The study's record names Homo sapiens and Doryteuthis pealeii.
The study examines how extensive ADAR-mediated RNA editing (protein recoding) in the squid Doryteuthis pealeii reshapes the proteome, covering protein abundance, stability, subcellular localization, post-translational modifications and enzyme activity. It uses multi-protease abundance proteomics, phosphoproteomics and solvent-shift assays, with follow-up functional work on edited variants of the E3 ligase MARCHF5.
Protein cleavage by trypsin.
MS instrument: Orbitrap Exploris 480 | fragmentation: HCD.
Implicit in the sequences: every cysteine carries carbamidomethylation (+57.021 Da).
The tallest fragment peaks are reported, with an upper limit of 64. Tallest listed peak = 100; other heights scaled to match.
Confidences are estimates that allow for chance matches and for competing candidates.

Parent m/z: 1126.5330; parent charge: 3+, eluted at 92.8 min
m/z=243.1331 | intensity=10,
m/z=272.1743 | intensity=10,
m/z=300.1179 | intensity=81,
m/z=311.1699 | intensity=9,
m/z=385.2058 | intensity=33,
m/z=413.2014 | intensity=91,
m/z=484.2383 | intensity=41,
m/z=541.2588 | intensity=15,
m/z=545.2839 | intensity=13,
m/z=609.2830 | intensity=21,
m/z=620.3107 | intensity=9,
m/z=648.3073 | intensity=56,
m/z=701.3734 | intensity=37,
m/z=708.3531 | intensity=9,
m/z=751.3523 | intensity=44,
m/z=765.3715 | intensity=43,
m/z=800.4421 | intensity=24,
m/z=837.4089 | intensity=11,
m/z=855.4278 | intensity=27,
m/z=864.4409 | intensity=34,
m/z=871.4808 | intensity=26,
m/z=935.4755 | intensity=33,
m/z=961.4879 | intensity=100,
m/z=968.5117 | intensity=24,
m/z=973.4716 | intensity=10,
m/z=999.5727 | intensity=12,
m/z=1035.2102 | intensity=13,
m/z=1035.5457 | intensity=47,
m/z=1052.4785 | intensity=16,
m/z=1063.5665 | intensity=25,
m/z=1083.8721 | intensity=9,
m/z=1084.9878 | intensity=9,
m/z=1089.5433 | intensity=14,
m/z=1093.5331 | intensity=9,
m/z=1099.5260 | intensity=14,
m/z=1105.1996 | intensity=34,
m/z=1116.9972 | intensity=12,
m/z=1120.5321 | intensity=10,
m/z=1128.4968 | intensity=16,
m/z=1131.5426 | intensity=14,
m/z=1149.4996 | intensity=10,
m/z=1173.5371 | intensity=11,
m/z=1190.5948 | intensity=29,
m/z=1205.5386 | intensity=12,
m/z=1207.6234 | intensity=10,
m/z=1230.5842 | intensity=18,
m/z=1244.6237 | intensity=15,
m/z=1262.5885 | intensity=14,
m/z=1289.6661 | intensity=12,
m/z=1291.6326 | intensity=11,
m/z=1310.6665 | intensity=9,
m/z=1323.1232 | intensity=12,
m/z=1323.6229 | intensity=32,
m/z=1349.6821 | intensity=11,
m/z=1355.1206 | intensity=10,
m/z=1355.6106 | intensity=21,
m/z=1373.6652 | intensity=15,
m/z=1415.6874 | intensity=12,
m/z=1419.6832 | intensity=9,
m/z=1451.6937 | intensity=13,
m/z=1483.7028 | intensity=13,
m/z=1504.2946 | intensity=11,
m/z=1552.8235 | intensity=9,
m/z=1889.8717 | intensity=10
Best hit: (ac)-AADLAGKWILESSENFDDYM(ox)KAVGVGMVM(ox)R
Confidence: 55%
Alternative assignments: (ac)-AADLAGKWILESSENFDDYM(ox)KAVGVGM(ox)VMR - 40%
The site of the modification is ambiguous.
Protein: Sodium/calcium exchanger regulatory protein 1 (C4N147); Observed mass: 3376.577 Da
Peak assignments (best match): 300.1179: b3; 385.2058: a4; 413.2014: b4; 484.2383: b5; 541.2588: b6; 545.2839: y5-CH4SO; 609.2830: y5; 701.3734: y7-CH4SO; 708.3531: y6; 765.3715: y7; 800.4421: y8-CH4SO; 855.4278: b8; 864.4409: y8; 871.4808: y9-CH4SO; 935.4755: y9; 968.5117: b9; 999.5727: y10-CH4SO; 1063.5665: y10; 1105.1996: precursor-CH4SO^3; 1120.5321: precursor-H2O^3; 1149.4996: b20-NH3^2; 1173.5371: y21-CH4SO^2; 1205.5386: y21^2; 1323.1232: y23-CH4SO^2; 1323.6229: y23-CH4SO^2+i; 1355.1206: y23^2; 1355.6106: y23^2+i; 1373.6652: y12; 1889.8717: b17